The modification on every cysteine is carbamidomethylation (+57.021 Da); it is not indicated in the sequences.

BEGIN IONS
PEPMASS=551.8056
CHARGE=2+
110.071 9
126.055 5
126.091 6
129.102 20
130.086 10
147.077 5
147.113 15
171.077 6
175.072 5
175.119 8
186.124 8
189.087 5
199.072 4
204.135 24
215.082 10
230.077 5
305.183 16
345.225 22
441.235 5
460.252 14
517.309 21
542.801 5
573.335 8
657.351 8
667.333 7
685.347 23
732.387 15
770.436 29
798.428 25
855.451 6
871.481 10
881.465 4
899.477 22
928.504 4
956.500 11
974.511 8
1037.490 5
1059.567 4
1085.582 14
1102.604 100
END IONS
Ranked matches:
1) [+26.0157]-QTCIRIGTK	0.75
Matched peaks: precursor at 1102.604, a6 at 770.436, b6 at 798.428, b5 at 685.347, y1-H2O at 129.102, y3 at 305.183, y1 at 147.113, b8 at 956.500, y1-NH3 at 130.086, a5 at 657.351, b5-H2O at 667.333, b7 at 855.451, precursor-H2O^2 at 542.801, a8 at 928.504

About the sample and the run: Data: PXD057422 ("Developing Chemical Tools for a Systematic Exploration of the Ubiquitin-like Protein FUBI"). Source species: Homo sapiens. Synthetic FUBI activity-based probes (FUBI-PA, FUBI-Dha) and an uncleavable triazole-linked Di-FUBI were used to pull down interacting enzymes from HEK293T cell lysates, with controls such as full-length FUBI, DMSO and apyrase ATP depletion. Proteins were proteolysed with trypsin. Source instrument: Orbitrap Exploris 480. Fragment m/z values are singly charged equivalents where a charge could be assigned, and as recorded otherwise.